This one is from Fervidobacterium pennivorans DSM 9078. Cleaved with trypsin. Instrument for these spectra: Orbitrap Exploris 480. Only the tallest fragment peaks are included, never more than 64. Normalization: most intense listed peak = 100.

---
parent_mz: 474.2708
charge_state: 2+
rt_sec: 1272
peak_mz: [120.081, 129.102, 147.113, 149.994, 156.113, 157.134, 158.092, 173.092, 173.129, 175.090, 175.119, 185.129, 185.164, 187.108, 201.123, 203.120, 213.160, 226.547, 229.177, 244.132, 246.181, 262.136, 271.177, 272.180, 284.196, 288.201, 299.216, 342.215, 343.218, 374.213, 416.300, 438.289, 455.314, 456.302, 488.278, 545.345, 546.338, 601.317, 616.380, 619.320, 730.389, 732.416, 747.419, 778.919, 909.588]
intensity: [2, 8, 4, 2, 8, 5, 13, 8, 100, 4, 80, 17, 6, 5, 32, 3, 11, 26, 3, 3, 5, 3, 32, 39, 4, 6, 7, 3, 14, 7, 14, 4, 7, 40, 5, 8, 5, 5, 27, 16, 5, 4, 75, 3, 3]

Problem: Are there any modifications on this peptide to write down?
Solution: No modification to report.

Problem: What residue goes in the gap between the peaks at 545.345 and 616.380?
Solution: Gap 71.035: alanine (A), residue mass 71.037.

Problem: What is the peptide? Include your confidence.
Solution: TVMAEIRK 95%

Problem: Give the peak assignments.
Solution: 129.102 y1-H2O; 147.113 y1; 173.129 a2; 201.123 b2; 374.213 y6++; 416.300 y3; 545.345 y4; 616.380 y5; 730.389 y6-NH3; 747.419 y6

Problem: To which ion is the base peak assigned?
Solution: m/z 173.129, ion a2, the first 2 residues (TV), charge 1+, minus CO.

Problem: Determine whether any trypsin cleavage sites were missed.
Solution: 1 missed, following R7.

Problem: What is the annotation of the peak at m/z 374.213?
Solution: The annotation at m/z 374.213 is y6++, which stands for the last 6 residues (MAEIRK), charge 2+.

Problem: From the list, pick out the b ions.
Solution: b2.